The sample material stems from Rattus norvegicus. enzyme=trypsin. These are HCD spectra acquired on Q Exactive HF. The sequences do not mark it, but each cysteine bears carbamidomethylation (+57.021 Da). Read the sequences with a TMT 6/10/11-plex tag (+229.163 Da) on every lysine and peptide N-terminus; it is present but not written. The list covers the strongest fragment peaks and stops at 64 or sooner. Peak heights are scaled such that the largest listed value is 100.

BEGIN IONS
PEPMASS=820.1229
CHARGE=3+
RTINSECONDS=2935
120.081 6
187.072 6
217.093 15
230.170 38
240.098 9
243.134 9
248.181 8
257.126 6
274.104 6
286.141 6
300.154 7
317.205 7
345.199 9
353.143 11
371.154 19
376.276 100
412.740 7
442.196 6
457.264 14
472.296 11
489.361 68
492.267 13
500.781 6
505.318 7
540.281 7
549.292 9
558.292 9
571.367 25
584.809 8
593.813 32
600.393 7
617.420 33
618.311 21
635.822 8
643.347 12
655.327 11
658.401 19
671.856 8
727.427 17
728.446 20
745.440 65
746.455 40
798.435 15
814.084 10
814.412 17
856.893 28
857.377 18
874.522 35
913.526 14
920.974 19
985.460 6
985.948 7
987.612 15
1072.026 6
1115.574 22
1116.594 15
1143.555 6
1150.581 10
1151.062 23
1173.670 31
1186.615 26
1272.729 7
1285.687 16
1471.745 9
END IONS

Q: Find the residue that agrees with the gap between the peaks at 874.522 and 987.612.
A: A difference of 113.090 is observed; it matches leucine or isoleucine (L/I), residue mass 113.084.

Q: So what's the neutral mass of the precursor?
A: 2457.347 Da, where the mass equals 3 times (m/z − 1.00728).

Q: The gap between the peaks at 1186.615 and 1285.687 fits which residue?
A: The separation is 99.072, consistent with valine (V) at residue mass 99.068.

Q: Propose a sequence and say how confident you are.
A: EIVSSPASDAVGELEQQLK
Est. probability: 99%
Could also be: none found

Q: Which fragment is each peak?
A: int(DA) (187.072), intact tag (230.170), int(EL) (243.134), int(QQ) (257.126), int(ASD) (274.104), int(DAV) (286.141), int(GEL) (300.154), int(PASD) (371.154), y1 (376.276), int(PASDA) (442.196), b2 (472.296), y2 (489.361), b3 (571.367), y3-NH3 (600.393), y3 (617.420), b4 (658.401), b5-H2O (727.427), y4-NH3 (728.446), b5 (745.440), y5 (874.522), b7 (913.526), y6 (987.612), b9 (1115.574), y8 (1173.670), b10 (1186.615), y9 (1272.729), b11 (1285.687), b13 (1471.745)

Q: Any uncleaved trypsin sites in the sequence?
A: There are none.

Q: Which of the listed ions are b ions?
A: b2, b3, b4, b5, b7, b9, b10, b11 and b13.

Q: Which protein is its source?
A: Hook microtubule-tethering protein 1 (Hook1, A0ABK0LH30), residues 168 to 186; it is shared, with other genes numbering 1.

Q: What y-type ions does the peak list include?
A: y1, y2, y3, y5, y6, y8 and y9.